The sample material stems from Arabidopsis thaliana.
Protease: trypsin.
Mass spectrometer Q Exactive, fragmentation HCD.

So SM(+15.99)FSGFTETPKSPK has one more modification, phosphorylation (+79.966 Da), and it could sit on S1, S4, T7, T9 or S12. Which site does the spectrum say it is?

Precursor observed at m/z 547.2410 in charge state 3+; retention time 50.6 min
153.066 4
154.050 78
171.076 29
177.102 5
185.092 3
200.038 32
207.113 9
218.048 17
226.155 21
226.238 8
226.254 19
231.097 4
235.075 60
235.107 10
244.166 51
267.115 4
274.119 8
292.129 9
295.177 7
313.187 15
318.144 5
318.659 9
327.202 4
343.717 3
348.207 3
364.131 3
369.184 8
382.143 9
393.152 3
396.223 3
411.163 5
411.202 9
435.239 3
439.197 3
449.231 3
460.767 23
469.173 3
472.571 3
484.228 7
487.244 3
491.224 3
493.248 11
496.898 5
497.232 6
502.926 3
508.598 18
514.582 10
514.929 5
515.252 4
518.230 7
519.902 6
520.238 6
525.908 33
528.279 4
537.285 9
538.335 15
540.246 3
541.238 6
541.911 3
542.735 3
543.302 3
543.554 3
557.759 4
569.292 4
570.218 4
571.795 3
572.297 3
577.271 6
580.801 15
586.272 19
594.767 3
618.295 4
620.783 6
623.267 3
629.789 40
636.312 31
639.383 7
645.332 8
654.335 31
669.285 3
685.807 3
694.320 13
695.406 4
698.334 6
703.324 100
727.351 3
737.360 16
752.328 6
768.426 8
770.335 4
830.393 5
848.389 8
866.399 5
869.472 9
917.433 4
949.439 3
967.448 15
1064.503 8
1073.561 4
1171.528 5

Ion(s) y5++ at 318.659, y3 at 411.163 and y5 at 636.312: match for S12, no match for T9. Take y5++ at 318.659, y5 at 636.312 and y6 at 737.360: this evidence fits S12 and not T7. S12 accounts for y10++ at 586.272, y5 at 636.312 and y6 at 737.360, which S4 cannot do. The modification is located at S12, i.e. SM(+15.99)FSGFTETPKS(+79.97)PK.

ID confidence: very strong, 99%
Explained peaks: 171.08 = b2-CH4SO, 207.11 = internal-FS-CO, 226.16 = y2-H2O, 231.10 = internal-TE, 235.08 = b2, 235.11 = internal-FS, 244.17 = y2, 274.12 = internal-FSG-H2O, 292.13 = internal-FSG, 313.19 = y3-H3PO4, 318.14 = b3-CH4SO, 318.66 = y5++, 327.20 = internal-TPK, 364.13 = b3-H2O, 369.18 = y6++, 382.14 = b3, 393.15 = y3-H2O, 411.16 = y3, 435.24 = y8-H3PO4++, 439.20 = internal-FSGF, 469.17 = b4, 484.23 = y8++, 514.58 = p-H3PO4+++, 518.23 = y13+++, 525.91 = p-CH4SO+++, 537.29 = y10-H3PO4++, 538.34 = y5-H3PO4, 541.24 = p-H2O+++, 557.76 = y9++, 577.27 = y10-H2O++, 580.80 = y11-H3PO4++, 586.27 = y10++, 618.30 = y5-H2O, 620.78 = y11-H2O++, 629.79 = y11++, 636.31 = y5, 639.38 = y6-H3PO4, 654.34 = y12-H3PO4++, 694.32 = y12-H2O++, 703.32 = y12++, 737.36 = y6, 768.43 = y7-H3PO4, 848.39 = y7-H2O, 866.40 = y7, 869.47 = y8-H3PO4, 949.44 = y8-H2O, 967.45 = y8, 1073.56 = y10-H3PO4